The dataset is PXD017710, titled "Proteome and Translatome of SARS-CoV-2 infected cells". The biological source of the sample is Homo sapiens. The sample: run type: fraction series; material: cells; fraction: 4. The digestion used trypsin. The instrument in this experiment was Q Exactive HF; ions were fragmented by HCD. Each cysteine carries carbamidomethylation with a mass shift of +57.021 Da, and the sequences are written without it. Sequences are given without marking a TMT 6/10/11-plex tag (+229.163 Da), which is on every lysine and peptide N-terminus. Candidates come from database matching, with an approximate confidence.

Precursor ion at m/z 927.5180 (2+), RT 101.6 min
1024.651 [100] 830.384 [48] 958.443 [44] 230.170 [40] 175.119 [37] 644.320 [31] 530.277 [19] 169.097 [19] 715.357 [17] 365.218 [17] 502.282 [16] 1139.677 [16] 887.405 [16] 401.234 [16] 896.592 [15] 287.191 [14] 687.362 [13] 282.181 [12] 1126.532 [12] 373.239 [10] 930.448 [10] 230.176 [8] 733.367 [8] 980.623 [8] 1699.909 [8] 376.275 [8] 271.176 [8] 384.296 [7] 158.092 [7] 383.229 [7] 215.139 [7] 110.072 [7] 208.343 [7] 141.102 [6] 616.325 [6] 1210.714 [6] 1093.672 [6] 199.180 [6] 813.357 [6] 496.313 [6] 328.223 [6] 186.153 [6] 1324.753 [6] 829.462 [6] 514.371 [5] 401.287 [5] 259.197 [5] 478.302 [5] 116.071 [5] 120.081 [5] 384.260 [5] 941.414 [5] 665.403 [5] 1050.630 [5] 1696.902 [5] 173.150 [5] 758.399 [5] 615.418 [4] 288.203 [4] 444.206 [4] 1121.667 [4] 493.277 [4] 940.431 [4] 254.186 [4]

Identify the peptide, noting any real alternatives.
#1 GNENAN[+0.9840]GAPAITLLIR | firm, 99%

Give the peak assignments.
y10 at 1024.651, b6 at 830.384, b8 at 958.443, whole tag at 230.170, y1 at 175.119, b4 at 644.320, b3 at 530.277, int AP at 169.097, b5 at 715.357, a3 at 502.282, y11 at 1139.677, b7 at 887.405, b2 at 401.234, y8 at 896.592, b1 at 287.191, a5 at 687.362, int PAI at 282.181, b10 at 1126.532, a2 at 373.239, a8 at 930.448, y2-NH3 at 271.176, y1-NH3 at 158.092, int PAIT at 383.229, int IT at 215.139, int AP-CO at 141.102, a4 at 616.325, y12 at 1210.714, b6-NH3 at 813.357, int PAITL at 496.313, int ITL at 328.223, y13 at 1324.753, y4 at 514.371, y3 at 401.287, a1 at 259.197, y3-NH3 at 384.260, b8-NH3 at 941.414, y5 at 615.418, y2 at 288.203, y11-H2O at 1121.667, b8-H2O at 940.431